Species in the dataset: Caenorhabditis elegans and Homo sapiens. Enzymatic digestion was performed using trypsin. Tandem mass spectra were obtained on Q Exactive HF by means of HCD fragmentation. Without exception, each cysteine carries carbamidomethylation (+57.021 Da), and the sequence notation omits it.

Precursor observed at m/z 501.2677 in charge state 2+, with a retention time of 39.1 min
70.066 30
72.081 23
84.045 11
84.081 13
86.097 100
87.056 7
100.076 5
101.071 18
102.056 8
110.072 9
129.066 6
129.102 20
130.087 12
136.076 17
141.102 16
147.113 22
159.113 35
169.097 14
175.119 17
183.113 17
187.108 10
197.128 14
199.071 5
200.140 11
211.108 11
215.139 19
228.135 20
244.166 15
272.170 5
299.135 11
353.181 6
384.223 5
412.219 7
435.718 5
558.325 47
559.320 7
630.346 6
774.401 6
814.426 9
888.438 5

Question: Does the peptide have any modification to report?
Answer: No, there is none to report.

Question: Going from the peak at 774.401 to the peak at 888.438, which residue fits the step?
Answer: Between the peaks lies a gap of 114.037, matching asparagine (N), for which the residue mass is 114.043.

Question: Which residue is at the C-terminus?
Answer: Lysine, K.

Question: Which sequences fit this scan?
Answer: LNTDPSNIK (confidence 99%)

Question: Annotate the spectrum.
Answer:
imm. P: 70.066
imm. K-17: 84.081
imm. L/I: 86.097
imm. N: 87.056
y1-18: 129.102
y1-17: 130.087
y1: 147.113
a2: 200.140
b2-17: 211.108
b2: 228.135
int PSN: 299.135
int PSNI: 412.219
y8-18^2: 435.718
y5: 558.325
y7: 774.401
y8: 888.438

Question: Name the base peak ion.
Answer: mz=86.097; ion=imm. L/I; description=the immonium ion of leucine or isoleucine